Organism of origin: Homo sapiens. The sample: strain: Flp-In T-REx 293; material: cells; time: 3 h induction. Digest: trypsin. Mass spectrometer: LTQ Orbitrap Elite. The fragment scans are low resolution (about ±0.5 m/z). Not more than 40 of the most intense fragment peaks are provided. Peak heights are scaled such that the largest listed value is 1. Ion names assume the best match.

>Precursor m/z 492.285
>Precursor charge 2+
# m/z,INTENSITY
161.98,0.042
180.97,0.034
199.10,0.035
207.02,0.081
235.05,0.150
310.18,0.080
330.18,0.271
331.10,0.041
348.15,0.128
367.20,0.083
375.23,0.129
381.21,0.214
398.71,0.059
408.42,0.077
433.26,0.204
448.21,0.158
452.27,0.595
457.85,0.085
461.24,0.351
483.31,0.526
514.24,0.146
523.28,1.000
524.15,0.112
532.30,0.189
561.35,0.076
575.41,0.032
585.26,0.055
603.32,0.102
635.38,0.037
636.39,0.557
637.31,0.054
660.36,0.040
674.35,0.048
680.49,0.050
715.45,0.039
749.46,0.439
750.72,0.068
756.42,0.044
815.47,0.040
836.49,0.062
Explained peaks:
207.02 a2
235.05 b2
310.18 y2
330.18 b3-H2O
348.15 b3
375.23 y7^2
381.21 y3
433.26 a4
452.27 y4
461.24 b4
483.31 precursor-H2O^2
514.24 b5-H2O
523.28 y5
524.15 y5 iso1
532.30 b5
575.41 a6
585.26 b6-H2O
603.32 b6
636.39 y6
637.31 y6 iso1
674.35 b7
749.46 y7
836.49 y8
Assignment: FSLLAAAER[Label:13C(6)] (0.99)
Modifications: a heavy SILAC label on R9 | Calculated monoisotopic mass: 982.5543 Da | Bond coverage: 7 of 8 | Species: Homo sapiens | Order not shown by the fragments: E8-R9